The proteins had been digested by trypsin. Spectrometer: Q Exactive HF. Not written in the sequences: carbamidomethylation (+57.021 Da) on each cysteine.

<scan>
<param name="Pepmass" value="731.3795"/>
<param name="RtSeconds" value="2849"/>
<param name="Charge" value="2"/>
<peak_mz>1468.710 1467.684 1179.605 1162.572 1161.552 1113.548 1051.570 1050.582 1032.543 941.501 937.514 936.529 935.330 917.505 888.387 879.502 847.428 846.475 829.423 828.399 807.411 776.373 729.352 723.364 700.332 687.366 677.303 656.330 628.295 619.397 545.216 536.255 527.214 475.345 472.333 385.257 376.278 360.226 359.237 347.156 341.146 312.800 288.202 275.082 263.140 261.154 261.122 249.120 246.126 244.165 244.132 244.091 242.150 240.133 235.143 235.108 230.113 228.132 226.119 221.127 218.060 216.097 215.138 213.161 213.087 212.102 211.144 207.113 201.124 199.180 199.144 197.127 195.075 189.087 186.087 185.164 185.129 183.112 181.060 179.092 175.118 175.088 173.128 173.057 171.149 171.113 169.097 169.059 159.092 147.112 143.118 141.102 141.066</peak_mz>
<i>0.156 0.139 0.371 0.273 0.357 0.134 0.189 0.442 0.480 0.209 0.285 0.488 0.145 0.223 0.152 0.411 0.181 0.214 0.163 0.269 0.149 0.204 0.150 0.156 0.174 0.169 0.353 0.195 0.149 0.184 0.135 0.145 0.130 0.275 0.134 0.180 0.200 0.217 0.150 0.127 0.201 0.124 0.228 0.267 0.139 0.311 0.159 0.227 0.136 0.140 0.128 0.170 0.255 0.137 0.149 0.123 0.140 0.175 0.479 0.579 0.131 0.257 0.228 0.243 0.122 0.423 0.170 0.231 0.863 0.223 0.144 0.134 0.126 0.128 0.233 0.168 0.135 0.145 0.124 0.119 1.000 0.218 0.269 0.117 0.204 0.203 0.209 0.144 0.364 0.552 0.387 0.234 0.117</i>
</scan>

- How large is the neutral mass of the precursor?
  1460.744 Da, obtained as 2 × (m/z − 1.00728).

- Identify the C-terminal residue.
  Residue: arginine (R).

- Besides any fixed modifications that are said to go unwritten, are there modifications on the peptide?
  No, none to report.

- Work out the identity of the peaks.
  {"a(2)": 141.102, "b(2)": 169.097, "y(1)": 175.118, "y(2)": 288.202, "y(3)": 359.237, "y(4)": 472.333, "y(5)": 619.397, "y(7)": 879.502, "y(8)": 936.529, "y(9)": 1050.582, "y(10)-17": 1162.572, "y(10)": 1179.605}

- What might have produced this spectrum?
  APNENGPYFLALR (near certain)